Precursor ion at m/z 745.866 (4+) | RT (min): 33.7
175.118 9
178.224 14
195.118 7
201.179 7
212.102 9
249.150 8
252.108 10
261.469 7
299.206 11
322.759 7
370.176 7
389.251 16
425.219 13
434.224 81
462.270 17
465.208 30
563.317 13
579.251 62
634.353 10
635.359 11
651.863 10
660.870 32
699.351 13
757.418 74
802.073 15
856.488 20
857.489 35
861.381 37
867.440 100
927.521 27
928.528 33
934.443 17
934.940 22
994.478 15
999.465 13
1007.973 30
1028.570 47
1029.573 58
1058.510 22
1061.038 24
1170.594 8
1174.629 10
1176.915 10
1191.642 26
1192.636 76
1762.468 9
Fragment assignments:
ion	m/z
y4^2	249.150
y6 +SD	699.351
y8 +PA	867.440
y8^2	434.224
y11 +GFV	1170.594
b4	465.208
b5 +N	579.251
b8 +PNA	861.381
b17^2	934.443
b18^2 +F	1007.973
y8-H2O^2	425.219
b18-NH3^2	999.465
b17^2 isotope	934.940
Match: [Acetyl]-ADVHNPNAPMLEQHTIGFVPASDRHGK
Conf.: 90%
Modified residues: acetylation on the N-terminus
Elemental formula: C129H198N40O40S
Intensity explained: 38%
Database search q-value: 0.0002
Source protein: Cytosine/purine/uracil/thiamine/allantoin permease family protein (MSMEG_1683, A0QT21)
Probable co-eluting peptide: GLKYTAVGPVDITR (2+, m/z 745.42): y1 175.118, b3 299.206, y3 389.251, b4 462.270, b5 563.317, b6 634.353, y7 757.418, y8 856.488, y9 927.521, y10 1028.570

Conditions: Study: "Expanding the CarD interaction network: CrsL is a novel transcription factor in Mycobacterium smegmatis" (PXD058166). Sample origin: Mycolicibacterium smegmatis. Sample conditions: material: cells; genotype: wild type (untagged); time: stationary phase (24 h); medium: Middlebrook 7H9 with 0.2% glycerol and 0.05% Tween 80; extract: anti-FLAG immunoprecipitation eluate. Enzymatic digestion was performed using trypsin. Acquisition: HCD on Orbitrap Fusion Lumos.